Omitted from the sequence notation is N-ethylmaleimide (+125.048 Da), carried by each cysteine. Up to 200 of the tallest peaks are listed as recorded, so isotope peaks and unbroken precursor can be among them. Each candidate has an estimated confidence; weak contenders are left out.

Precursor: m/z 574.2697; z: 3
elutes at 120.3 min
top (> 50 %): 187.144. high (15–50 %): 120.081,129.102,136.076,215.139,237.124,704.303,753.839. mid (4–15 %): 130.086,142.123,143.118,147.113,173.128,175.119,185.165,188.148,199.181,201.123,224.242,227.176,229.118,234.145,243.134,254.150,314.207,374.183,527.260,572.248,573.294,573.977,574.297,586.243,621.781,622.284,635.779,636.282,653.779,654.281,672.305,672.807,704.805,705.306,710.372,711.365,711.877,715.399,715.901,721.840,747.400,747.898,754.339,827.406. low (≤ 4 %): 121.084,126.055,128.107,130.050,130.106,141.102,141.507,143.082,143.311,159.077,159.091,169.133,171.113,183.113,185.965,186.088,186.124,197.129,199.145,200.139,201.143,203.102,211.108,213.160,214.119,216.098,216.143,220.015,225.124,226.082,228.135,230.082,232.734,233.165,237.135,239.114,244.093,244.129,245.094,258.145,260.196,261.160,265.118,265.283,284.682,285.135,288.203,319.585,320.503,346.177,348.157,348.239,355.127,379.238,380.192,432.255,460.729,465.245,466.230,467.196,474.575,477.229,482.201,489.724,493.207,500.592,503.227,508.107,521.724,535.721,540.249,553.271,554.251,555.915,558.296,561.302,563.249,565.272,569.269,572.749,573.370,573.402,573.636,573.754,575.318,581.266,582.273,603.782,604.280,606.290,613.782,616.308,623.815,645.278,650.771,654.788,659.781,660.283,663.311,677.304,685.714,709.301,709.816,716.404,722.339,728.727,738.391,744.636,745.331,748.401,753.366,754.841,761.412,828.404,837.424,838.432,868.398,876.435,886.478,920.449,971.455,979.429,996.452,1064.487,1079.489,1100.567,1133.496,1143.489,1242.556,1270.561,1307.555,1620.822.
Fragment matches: imm(F) 120.081, imm(F) iso1 121.084, imm(Y) 136.076, internal VT-28 173.128, internal VT-18 183.113, internal LV-28 185.165, a2 187.144, a2 iso1 188.148, b2-18 197.129, internal VT 201.123, internal LV 213.160, b2 215.139, internal QD-28 216.098, b2 iso1 216.143, internal LE-18 225.124, y2 237.124, internal LE 243.134, internal QD 244.093, internal QD iso1 245.094, internal TY 265.118, internal HF 285.135, b3 314.207, y3 374.183, internal HLE 380.192, y8-18^2 489.724, y4 503.227, internal LEHF 527.260, y9-64^2 540.249, y9-18^2 563.249, y9^2 572.248, y9^2 iso1 572.749, y5 616.308, y10-64^2 621.781, y10-64^2 iso1 622.284, y10^2 653.779, y10^2 iso1 654.281, y10^2 iso2 654.788, y11-64^2 672.305, y11-64^2 iso1 672.807, y11^2 704.303, y11^2 iso1 704.805, y11^2 iso2 705.306, y12-64^2 721.840, y12-64^2 iso1 722.339, y12-17^2 745.331, y6 753.366, y12^2 753.839, y12^2 iso1 754.339, y12^2 iso2 754.841, y7 868.398, y8-17 979.429, y8 996.452, y9-64 1079.489, y9 1143.489, y10-64 1242.556
Sequence: TLVTYM[Oxidation]QDHLEHFA (firm)
Mods: oxidation on M6
Monoisotopic mass: 1719.7927 Da
Precursor mass error: -3.1 ppm
Cleavages seen: 11 of 13
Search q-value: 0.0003
From protein: GH19585p (BcDNA:GH19585, Q7JWR4)
Protein positions: 119-132
Observed mass: 1719.787 Da
Residues the ladder does not order: T1-L2, F13-A14

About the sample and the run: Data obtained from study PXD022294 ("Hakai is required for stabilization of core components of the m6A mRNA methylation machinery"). Taxon: Drosophila melanogaster. Experimental condition: strain: S2R+; material: cells; genotype: control knockdown (lacZ dsRNA). The proteins had been digested by trypsin. Precursors were fragmented using HCD; instrument: Q Exactive Plus.